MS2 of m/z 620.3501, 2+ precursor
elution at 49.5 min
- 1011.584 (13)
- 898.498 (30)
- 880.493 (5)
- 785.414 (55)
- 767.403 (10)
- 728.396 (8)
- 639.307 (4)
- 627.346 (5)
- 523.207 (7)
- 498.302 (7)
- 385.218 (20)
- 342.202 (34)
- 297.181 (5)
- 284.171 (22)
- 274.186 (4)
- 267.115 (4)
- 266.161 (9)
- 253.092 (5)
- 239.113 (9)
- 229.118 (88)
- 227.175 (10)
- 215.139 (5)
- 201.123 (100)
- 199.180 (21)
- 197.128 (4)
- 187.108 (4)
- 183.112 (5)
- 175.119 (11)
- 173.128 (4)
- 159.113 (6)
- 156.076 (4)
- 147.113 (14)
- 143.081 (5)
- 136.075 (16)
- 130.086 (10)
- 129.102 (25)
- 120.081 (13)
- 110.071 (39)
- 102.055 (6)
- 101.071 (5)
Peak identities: y(1) (147.113); y(2) (284.171); y(3) (385.218); y(4) (498.302); y(5) (627.346); y(6) (728.396); y(7) (785.414); y(8) (898.498); y(9) (1011.584); b(2) (229.118); b(3) (342.202); y(1)-18 (129.102); y(1)-17 (130.086); y(2)-18 (266.161); y(7)-18 (767.403); y(8)-18 (880.493); a(2) (201.123); internal IT-18 (197.128); internal IL-28 (199.180); internal IT (215.139); internal IL (227.175); internal TH (239.113); E immonium (102.055); H immonium (110.071)
Sequence: DILLGTEITHK
Estimated probability: 99%
Elemental formula: C55H94N14O18
Error: -1.1 ppm
Share of listed intensity explained: 84%
Bond coverage: 9 of 10
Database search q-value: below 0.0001
Measured neutral mass: 1238.686 Da
Stretches of unproven order: D1-I2

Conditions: The origin of the sample is Drosophila melanogaster. The peptides come from proteins digested with trypsin. Spectra were recorded on Q Exactive using HCD fragmentation.